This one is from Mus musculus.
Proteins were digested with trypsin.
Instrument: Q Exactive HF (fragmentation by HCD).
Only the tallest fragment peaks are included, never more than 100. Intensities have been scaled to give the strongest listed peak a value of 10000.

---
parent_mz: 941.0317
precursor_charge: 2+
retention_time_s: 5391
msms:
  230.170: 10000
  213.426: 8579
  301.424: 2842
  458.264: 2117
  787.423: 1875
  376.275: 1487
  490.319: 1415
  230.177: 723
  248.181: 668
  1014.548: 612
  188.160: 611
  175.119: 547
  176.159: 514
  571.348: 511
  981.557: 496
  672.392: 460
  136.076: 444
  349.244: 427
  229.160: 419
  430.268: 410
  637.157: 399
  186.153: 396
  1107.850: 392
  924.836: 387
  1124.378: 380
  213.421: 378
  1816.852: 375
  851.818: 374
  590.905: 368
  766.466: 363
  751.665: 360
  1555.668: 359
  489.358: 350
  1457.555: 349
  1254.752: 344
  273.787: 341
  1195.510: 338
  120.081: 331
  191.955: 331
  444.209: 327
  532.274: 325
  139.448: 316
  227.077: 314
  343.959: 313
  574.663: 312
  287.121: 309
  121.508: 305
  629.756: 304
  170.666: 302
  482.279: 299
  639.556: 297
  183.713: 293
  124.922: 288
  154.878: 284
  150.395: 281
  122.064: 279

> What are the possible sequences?
(+229.16)-PMLTDLNTYLNK(+229.16) [0.99]

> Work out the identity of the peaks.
{"tag ion": 230.170, "b2": 458.264, "b5": 787.423, "y1": 376.275, "y2": 490.319, "b7": 1014.548, "b3": 571.348, "y6": 981.557, "b4": 672.392, "immonium Y": 136.076, "a2": 430.268, "y4": 766.466, "int TDLN": 444.209, "y6-H2O²⁺": 482.279}